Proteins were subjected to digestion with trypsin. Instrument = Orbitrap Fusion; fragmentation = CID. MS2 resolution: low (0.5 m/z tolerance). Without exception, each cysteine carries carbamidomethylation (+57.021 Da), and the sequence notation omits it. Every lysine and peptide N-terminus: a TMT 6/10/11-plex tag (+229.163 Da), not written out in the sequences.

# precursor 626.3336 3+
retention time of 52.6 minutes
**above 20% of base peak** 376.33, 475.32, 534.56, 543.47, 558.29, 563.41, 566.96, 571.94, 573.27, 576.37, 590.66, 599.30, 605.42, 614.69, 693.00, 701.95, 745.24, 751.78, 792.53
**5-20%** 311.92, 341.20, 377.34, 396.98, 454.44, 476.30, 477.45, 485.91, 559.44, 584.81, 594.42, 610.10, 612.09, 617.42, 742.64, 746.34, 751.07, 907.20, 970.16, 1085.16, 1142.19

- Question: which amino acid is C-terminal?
  Lysine, written K.

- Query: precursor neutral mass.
  That works out to 1875.979 Da: (m/z − 1.00728) × 3.

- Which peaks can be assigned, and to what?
  y1 +K = 376.33, y2 +V = 475.32, y3²⁺ +M(+15.99) = 311.92, y5 +GI = 792.53, y5²⁺ = 396.98, y6²⁺ +D = 454.44, y8²⁺ +PQ = 566.96, b7²⁺ = 485.91, b8²⁺ +D = 543.47, b9²⁺ +G = 571.94, b11²⁺ +IM(+15.99) = 701.95, b12²⁺ +V = 751.78, b11-H2O²⁺ = 693.00, b12-H2O²⁺ = 742.64, b5 or y11²⁺ = 745.24, y1 13C = 377.34, y2 13C = 476.30

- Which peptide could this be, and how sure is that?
  ASQDNPQDGIM(+15.99)VK
Match confidence: 99%

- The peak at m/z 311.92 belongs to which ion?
  m/z 311.92, ion y3²⁺, the last 3 residues (MVK), charge 2+.

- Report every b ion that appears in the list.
  b7, b8, b9, b11 and b12.

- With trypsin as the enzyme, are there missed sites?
  It has none.